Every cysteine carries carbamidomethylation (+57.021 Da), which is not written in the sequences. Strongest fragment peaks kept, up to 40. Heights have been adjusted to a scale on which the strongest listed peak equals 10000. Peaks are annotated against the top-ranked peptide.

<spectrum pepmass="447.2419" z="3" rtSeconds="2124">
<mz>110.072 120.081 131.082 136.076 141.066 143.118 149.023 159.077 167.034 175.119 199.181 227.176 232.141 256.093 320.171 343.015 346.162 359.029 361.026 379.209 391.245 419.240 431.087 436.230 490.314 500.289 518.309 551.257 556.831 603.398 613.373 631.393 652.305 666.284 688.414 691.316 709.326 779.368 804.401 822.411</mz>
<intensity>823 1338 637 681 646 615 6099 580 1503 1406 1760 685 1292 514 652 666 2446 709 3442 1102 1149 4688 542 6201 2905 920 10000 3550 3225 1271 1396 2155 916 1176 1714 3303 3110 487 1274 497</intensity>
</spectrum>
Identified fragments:
ion	m/z
b4	518.31
y4	436.23
b3	419.24
y5	551.26
y7-H2O	691.32
y7	709.33
a4	490.31
y7-H2O(2+)	346.16
b5	631.39
b6	688.41
y1	175.12
F immonium	120.08
y2	232.14
y8-H2O	804.40
a5	603.40
a3	391.25
y3	379.21
y6	652.31
Y immonium	136.08
b2	320.17
int(GT-H2O)	141.07
int(GT-CO)	131.08
int(GT)	159.08
y8	822.41
Hits:
  RYVVLGTDGFGR (prob. 0.99)
Monoisotopic mass: 1338.7044 Da | Error: -0.4 ppm | Source protein: Pyruvate dehydrogenase E1 component (pdhA, Q59097) | Position in protein: 828-839 | Observed mass: 1338.704 Da | Residues the ladder does not order: R1-Y2

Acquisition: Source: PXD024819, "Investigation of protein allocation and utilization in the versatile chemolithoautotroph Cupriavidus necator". Material from Cupriavidus necator H16 was analysed. Sample details: strain: H16 (DSM 428); genome: GCA_000009285.2; material: whole cells; setting: chemostat steady state; medium: minimal medium, ammonium limitation (fructose carbon source); dilution rate: 0.20 per hour. The digesting enzyme was trypsin. Data were collected with HCD fragmentation on Q Exactive HF.